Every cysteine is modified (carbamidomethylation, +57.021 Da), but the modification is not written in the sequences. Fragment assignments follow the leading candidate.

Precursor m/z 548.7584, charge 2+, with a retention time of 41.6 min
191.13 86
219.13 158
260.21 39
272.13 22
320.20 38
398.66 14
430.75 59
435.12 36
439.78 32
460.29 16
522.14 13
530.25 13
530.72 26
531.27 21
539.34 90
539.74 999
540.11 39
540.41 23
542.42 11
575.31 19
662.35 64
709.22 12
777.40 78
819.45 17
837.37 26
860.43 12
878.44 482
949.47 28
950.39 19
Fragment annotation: 260.21 -> y2, 460.29 -> y4, 662.35 -> y6, 777.40 -> y7, 878.44 -> y8, 439.78 -> y8^2, 949.47 -> y9, 219.13 -> b2, 320.20 -> b3, 435.12 -> b4, 837.37 -> b8, 860.43 -> y8-H2O, 430.75 -> y8-H2O^2, 191.13 -> a2, 539.74 -> precursor-H2O^2
Best candidate: FATDSDAELK (99%)
Theoretical neutral mass: 1095.5084 Da | Share of listed intensity explained: 86% | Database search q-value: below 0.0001 | Measured neutral mass: 1095.502 Da

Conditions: Organism: Prymnesium parvum. Sample details: strain: 12B1; material: lyophilized cell pellet; extract: tryptic peptides (urea/SDS lysate). The proteins had been digested by trypsin. Recorded with CID fragmentation (instrument: Orbitrap Fusion). Fragment masses are of low resolution, good to about 0.5 m/z.